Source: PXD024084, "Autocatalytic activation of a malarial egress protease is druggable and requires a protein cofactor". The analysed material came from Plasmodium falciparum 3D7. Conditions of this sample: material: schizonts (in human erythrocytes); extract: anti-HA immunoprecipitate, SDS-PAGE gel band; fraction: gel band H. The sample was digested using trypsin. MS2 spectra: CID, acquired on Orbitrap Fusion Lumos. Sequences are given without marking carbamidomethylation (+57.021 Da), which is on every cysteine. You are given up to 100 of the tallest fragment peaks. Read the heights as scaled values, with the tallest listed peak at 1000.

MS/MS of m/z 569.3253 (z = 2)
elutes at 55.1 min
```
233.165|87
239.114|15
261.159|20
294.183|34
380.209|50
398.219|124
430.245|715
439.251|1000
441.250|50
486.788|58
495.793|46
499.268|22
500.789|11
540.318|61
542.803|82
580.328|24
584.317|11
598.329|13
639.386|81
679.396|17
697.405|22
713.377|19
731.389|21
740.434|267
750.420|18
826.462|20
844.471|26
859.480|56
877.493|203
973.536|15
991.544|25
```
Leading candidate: FIHTVVFFK 0.99
Mods: none
Monoisotopic mass: 1136.6383 Da
Mass error: -1.9 ppm
Protein: Serine-repeat antigen protein 6 (SERA6, Q9TY96)
Position in protein: 861-869
Cleavage: one end was not made by the enzyme
Identified fragments:
  233.165 a(2)
  239.114 int. HT
  261.159 b(2)
  294.183 y(2)
  380.209 b(3)-H2O
  398.219 b(3)
  430.245 y(7)-H2O^2+
  439.251 y(7)^2+
  441.250 y(3)
  486.788 y(8)-H2O^2+
  495.793 y(8)^2+
  499.268 b(4)
  540.318 y(4)
  580.328 b(5)-H2O
  598.329 b(5)
  639.386 y(5)
  679.396 b(6)-H2O
  697.405 b(6)
  740.434 y(6)
  826.462 b(7)-H2O
  844.471 b(7)
  859.480 y(7)-H2O
  877.493 y(7)
  973.536 b(8)-H2O
  991.544 b(8)